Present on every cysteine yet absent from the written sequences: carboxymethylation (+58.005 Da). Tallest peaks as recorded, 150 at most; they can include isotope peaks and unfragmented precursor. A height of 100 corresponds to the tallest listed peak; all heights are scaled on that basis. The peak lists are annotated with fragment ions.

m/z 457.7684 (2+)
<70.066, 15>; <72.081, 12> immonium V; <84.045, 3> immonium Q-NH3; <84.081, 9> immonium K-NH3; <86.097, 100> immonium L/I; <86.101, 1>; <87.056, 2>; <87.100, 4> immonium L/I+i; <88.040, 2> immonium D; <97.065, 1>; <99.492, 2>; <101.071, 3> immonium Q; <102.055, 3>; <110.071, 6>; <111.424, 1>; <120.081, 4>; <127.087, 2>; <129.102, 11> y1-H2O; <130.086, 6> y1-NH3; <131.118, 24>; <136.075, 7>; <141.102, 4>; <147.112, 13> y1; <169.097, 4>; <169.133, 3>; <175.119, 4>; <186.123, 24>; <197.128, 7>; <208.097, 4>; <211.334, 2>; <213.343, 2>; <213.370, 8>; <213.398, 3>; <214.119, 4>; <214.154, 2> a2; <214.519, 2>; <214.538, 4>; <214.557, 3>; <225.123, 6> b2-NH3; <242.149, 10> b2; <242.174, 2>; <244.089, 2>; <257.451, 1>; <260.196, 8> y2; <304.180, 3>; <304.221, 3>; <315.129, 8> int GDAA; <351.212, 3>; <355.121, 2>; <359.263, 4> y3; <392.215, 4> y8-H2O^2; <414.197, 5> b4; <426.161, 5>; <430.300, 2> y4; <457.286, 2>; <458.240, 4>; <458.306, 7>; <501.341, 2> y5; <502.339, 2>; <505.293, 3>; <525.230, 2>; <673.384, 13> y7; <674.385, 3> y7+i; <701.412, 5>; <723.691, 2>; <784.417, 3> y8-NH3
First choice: LQGDAAVLK
Confidence: 99%
PTMs: none
Calculated mass: 913.5233 Da
Intensity explained: 55%
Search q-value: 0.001
Source protein: Immunoglobulin superfamily member 8 (IGSF8, A0A5F4WKF3)
Location: 181-189
Residues the ladder does not order: L1-Q2, G3-D4

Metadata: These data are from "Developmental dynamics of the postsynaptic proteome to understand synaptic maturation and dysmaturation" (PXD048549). Species in the dataset: Callithrix jacchus and Mus musculus. Sample conditions: health: normal; time: adult; extract: postsynaptic density fraction. Cleaved with trypsin. Instrument: Q Exactive HF-X (fragmentation by HCD).